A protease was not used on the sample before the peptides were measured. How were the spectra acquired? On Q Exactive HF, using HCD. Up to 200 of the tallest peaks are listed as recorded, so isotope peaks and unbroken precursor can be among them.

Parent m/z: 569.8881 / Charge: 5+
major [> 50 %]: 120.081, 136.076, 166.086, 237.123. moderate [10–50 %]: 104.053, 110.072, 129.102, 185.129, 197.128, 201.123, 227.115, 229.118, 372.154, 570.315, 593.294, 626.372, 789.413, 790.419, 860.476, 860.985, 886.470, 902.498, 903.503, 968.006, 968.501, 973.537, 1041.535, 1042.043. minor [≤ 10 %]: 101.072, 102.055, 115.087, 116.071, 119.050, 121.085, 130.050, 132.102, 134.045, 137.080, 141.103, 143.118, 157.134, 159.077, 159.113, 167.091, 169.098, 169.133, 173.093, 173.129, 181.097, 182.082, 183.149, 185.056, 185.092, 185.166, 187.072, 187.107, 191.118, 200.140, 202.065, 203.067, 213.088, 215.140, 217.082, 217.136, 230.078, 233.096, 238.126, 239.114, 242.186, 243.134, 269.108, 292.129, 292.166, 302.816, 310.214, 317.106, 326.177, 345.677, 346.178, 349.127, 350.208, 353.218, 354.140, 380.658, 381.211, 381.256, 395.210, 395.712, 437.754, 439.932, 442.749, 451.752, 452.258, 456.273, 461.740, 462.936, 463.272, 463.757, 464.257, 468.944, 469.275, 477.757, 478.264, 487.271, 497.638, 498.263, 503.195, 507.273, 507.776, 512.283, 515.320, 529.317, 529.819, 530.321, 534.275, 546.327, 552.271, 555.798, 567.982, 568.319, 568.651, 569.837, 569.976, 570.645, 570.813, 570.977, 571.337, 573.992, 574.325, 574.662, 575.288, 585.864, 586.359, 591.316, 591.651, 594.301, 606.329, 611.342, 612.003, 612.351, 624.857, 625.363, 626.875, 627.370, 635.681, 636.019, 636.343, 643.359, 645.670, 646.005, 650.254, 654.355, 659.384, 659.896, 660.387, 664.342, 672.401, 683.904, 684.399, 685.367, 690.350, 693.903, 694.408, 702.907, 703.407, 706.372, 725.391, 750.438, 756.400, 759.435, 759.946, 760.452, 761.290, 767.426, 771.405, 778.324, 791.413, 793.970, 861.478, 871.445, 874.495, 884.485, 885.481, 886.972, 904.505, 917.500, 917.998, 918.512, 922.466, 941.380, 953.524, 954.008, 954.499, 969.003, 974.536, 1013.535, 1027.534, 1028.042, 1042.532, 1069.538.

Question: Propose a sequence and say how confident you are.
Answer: KKRIEAPPHIFSISDNAYQFMHTD, probability 0.99

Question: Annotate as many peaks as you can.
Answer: 136.076 = Imm-Y | 120.081 = Imm-F | 129.102 = b2^2 | 110.072 = Imm-H | 860.476 = b15^2 | 860.985 = b15^2 13C | 104.053 = Imm-M | 372.154 = y3 | 529.317 = b9^2 | 102.055 = Imm-E | 917.500 = b16^2 | 354.140 = y3-H2O | 585.864 = b10^2 | 137.080 = Imm-Y 13C | 917.998 = b16^2 13C | 650.254 = y5 | 574.325 = b15^3 13C | 612.003 = b16^3 | 761.290 = y6-NH3 | 693.903 = b12-H2O^2 | 635.681 = b17^3 | 573.992 = b15^3 | 101.072 = Imm-Q | 778.324 = y6 | 636.019 = b17^3 13C | 694.408 = b12-H2O^2 13C | 529.819 = b9^2 13C | 750.438 = b13-H2O^2 | 121.085 = Imm-F 13C | 659.384 = b11^2 | 134.045 = y1 | 353.218 = b9^3 | 468.944 = b12^3 | 469.275 = b12^3 13C | 702.907 = b12^2 | 703.407 = b12^2 13C | 793.970 = b14-H2O^2 | 941.380 = y7 | 574.662 = b15^3 13C2 | 530.321 = b9^2 13C2 | 217.082 = y2-H2O | 380.658 = y6-H2O^2 | 503.195 = y4 | 439.932 = b11^3

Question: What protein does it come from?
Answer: Fast skeletal muscle myosin heavy chain isoform 2 (G0YU49), residues 146 to 169; the same sequence is also encoded elsewhere (other genes: 4).

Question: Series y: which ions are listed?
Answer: y1, y3, y4, y5, y6 and y7.